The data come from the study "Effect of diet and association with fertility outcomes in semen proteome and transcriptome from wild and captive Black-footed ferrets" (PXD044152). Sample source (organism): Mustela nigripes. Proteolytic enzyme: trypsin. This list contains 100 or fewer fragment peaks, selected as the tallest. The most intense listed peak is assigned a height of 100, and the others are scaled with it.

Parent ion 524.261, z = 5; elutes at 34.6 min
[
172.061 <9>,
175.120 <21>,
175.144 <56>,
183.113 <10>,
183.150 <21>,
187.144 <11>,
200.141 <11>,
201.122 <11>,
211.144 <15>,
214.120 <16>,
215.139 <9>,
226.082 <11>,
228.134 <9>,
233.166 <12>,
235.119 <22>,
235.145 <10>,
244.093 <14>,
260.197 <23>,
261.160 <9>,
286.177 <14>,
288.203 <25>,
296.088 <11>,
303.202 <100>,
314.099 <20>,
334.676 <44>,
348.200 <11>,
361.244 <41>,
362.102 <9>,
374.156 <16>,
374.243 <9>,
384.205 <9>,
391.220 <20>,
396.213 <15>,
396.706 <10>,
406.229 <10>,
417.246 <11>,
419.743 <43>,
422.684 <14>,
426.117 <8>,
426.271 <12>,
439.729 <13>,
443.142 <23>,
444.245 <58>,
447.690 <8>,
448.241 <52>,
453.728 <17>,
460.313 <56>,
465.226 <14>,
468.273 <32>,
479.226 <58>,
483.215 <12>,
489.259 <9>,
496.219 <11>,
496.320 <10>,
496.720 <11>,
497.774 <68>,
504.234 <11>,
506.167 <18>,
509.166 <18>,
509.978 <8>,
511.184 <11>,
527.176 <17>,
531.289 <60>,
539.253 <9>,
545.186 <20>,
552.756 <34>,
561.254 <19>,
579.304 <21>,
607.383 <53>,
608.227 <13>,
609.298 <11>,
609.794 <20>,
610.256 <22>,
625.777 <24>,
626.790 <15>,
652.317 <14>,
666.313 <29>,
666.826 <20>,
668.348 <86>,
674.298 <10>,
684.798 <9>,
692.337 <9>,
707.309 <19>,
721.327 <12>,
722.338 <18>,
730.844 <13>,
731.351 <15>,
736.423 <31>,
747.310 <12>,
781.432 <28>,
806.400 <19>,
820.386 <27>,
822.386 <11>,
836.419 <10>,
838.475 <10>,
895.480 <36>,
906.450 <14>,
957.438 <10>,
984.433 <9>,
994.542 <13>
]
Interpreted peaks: 175.12 -> y1; 183.15 -> a2; 211.14 -> b2; 288.20 -> y2; 334.68 -> y5 2+; 348.20 -> b3; 384.21 -> internal VHF; 391.22 -> y6 2+; 417.25 -> y3; 439.73 -> y7-NH3 2+; 448.24 -> y7 2+; 479.23 -> b8 2+; 489.26 -> y8-NH3 2+; 497.77 -> y8 2+; 531.29 -> y4; 552.76 -> b9 2+; 579.30 -> y9 2+; 608.23 -> internal PHEED; 609.30 -> b10 2+; 666.31 -> b11 2+; 668.35 -> y5; 692.34 -> y11-NH3 2+; 721.33 -> b6; 722.34 -> b12-NH3 2+; 730.84 -> b12 2+; 731.35 -> b12 2+ isotope; 781.43 -> y6; 820.39 -> b7; 895.48 -> y7; 957.44 -> b8; 994.54 -> y8
Top candidate: LPHEEDVHFINEYVNLHNELR [99%]
Monoisotopic mass: 2616.2721 Da; Intensity explained: 39%; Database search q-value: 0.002; From protein: GLIPR1 like 2 (GLIPR1L2, M3Z1A5)